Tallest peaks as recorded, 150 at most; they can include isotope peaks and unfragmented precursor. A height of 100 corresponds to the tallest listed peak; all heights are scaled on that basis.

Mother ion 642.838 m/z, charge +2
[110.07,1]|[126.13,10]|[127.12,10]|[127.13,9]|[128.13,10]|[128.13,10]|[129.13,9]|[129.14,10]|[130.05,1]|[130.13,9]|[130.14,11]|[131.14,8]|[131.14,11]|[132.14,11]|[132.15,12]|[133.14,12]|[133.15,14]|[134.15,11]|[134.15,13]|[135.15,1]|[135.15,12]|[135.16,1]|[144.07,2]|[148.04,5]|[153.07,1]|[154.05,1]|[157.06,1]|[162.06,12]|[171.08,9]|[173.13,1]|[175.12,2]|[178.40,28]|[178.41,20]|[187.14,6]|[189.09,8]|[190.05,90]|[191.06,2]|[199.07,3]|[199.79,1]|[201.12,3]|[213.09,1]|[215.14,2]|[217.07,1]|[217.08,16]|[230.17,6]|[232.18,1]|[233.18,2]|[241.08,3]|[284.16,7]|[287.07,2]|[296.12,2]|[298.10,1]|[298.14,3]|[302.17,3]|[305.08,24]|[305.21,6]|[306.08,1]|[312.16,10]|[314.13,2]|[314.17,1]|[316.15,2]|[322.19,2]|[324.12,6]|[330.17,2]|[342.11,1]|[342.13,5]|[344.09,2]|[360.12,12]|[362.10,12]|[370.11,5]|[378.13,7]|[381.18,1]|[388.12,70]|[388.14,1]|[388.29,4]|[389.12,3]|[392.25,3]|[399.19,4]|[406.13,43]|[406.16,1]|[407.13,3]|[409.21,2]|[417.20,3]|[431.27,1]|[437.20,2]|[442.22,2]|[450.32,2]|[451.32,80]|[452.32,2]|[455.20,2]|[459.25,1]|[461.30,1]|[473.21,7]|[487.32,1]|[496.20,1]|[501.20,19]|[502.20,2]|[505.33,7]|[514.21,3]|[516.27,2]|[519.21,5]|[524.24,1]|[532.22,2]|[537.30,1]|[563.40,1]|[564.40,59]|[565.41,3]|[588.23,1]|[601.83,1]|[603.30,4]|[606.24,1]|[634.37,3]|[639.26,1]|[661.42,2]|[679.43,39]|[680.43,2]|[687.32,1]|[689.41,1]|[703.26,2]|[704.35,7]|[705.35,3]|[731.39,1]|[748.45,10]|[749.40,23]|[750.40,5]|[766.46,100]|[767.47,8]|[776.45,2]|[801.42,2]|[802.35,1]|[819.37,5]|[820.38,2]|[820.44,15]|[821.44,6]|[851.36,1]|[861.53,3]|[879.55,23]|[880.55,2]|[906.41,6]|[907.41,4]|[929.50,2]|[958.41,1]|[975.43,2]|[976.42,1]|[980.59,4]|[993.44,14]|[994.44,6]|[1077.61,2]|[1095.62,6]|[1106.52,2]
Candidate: (ac)-M(ox)DTLSDLK(tmtpro) - near certain
Backbone bonds with an ion: 7 of 7 | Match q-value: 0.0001 | Source protein: Serine/threonine-protein phosphatase 2A 56 kDa regulatory subunit epsilon isoform (PPP2R5E, Q16537) | Residues: 77-84 | Species: Homo sapiens | Observed mass: 1283.661 Da
Ion assignments: [(451.32, "y1"), (564.40, "y2"), (679.43, "y3"), (766.46, "y4"), (879.55, "y5"), (980.59, "y6"), (1095.62, "y7"), (190.05, "b1"), (305.08, "b2"), (406.13, "b3"), (519.21, "b4"), (606.24, "b5"), (661.42, "y3-H2O"), (748.45, "y4-H2O"), (861.53, "y5-H2O"), (431.27, "y5-H2O(2+)"), (1077.61, "y7-H2O"), (241.08, "b2-CH4SO"), (287.07, "b2-H2O"), (342.13, "b3-CH4SO"), (388.12, "b3-H2O"), (501.20, "b4-H2O"), (588.23, "b5-H2O"), (703.26, "b6-H2O"), (162.06, "a1"), (378.13, "a3"), (173.13, "internal LS-CO"), (187.14, "internal TL-CO"), (189.09, "internal DT-CO"), (199.07, "internal DT-H2O"), (201.12, "internal LS"), (215.14, "internal TL"), (217.08, "internal DT"), (284.16, "internal TLS-H2O"), (298.14, "internal LSD-H2O"), (302.17, "internal TLS"), (312.16, "internal DTL-H2O"), (316.15, "internal LSD"), (330.17, "internal DTL"), (417.20, "internal DTLS"), (305.21, "tag ion"), (126.13, "reporter ion"), (127.12, "reporter ion"), (127.13, "reporter ion"), (128.13, "reporter ion"), (128.13, "reporter ion"), (129.13, "reporter ion"), (129.14, "reporter ion"), (130.13, "reporter ion"), (130.14, "reporter ion"), (131.14, "reporter ion"), (131.14, "reporter ion"), (132.14, "reporter ion"), (132.15, "reporter ion"), (133.14, "reporter ion"), (133.15, "reporter ion"), (134.15, "reporter ion"), (134.15, "reporter ion"), (135.15, "reporter ion"), (135.15, "reporter ion"), (135.16, "reporter ion"), (191.06, "b1 iso1"), (306.08, "b2 iso1"), (389.12, "b3-H2O iso1"), (407.13, "b3 iso1"), (452.32, "y1 iso1"), (502.20, "b4-H2O iso1"), (565.41, "y2 iso1"), (680.43, "y3 iso1"), (767.47, "y4 iso1"), (880.55, "y5 iso1")]

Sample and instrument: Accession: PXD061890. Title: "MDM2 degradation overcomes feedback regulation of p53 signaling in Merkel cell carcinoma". Species: Homo sapiens. Proteins were cut into peptides with trypsin. Data were collected with HCD fragmentation on Orbitrap Fusion Lumos.